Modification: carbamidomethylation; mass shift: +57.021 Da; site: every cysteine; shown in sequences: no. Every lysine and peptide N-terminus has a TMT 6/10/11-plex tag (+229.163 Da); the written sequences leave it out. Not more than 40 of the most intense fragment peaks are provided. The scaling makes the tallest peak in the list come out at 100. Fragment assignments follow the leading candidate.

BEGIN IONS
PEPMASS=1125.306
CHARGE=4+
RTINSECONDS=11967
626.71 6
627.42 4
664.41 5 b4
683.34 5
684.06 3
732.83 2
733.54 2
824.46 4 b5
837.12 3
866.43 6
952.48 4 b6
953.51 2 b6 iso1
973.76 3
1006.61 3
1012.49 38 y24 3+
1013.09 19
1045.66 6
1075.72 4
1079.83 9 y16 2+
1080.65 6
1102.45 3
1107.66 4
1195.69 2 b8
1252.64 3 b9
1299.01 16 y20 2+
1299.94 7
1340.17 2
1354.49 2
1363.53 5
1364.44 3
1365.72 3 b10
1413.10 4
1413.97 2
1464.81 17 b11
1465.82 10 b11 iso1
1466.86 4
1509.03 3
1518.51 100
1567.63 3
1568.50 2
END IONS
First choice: YASICQQN(deam)GLVPIVEPEVLPDGDHDLEHCQYVSEK
Match confidence: 0.80
Precursor neutral mass: 4497.195 Da

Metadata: The sample derives from Rattus norvegicus. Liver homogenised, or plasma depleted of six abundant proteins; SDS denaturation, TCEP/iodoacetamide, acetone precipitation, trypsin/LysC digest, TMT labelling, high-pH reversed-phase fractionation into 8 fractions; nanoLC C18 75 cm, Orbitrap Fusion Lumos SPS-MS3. Conditions of this sample: strain: Han Wistar (RjHan:WI); time: 12 weeks on diet; diet: CDAA and CSAA animals mixed in one TMT plex. Digestion: trypsin. MS instrument: Orbitrap Fusion Lumos | fragmentation: CID. Fragment masses are of low resolution, good to about 0.5 m/z.